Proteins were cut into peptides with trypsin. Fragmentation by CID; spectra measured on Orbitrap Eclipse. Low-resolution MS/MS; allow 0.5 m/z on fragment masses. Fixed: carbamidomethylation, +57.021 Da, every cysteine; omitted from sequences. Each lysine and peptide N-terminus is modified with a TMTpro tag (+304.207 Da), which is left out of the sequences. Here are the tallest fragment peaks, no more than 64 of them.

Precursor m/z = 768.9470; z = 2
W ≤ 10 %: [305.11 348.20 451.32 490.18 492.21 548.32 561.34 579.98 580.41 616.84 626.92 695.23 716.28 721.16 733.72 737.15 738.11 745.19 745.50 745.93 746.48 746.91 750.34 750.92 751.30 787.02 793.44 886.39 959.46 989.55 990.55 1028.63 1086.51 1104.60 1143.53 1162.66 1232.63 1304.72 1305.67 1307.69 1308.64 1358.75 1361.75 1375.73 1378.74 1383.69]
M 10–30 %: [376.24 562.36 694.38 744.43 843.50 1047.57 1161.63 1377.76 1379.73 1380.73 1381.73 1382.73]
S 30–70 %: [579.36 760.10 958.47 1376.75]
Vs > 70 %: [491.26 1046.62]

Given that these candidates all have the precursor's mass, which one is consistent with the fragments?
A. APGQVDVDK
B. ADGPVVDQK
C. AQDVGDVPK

ADGPVVDQK, listed as B.

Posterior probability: 99%
Annotated peaks: 451.32: y1 | 579.36: y2 | 694.38: y3 | 793.44: y4 | 989.55: y6 | 1046.62: y7 | 1161.63: y8 | 376.24: b1 | 491.26: b2 | 548.32: b3 | 744.43: b5 | 843.50: b6 | 958.47: b7 | 1086.51: b8 | 561.34: y2-H2O | 562.36: y2-NH3 | 1028.63: y7-H2O | 348.20: a1 | 760.10: precursor-H2O++ | 492.21: b2 isotope | 695.23: y3 isotope | 959.46: b7 isotope | 990.55: y6 isotope | 1047.57: y7 isotope | 1162.66: y8 isotope